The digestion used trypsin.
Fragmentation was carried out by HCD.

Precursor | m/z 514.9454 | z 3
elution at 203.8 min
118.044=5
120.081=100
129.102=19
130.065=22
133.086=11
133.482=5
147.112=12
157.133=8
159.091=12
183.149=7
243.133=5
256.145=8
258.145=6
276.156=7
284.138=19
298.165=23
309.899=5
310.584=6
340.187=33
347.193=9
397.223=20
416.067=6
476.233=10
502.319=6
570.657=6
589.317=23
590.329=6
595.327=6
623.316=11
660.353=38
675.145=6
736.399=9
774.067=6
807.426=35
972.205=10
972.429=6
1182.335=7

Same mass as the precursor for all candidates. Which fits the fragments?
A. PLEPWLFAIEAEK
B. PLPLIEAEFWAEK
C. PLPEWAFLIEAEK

It's A: PLEPWLFAIEAEK. How many b and y ions match? 10 for A, 3 for B and 6 for C.

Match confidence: very high
Ions assigned: imm(F) (120.081), y1-18 (129.102), y1 (147.112), imm(W) (159.091), a2 (183.149), internal LE (243.133), internal PW-28 (256.145), y2-18 (258.145), y2 (276.156), internal PW (284.138), b3 (340.187), y3 (347.193), internal PWL (397.223), y4 (476.233), y5 (589.317), b5 (623.316), y6 (660.353), b6 (736.399), y7 (807.426)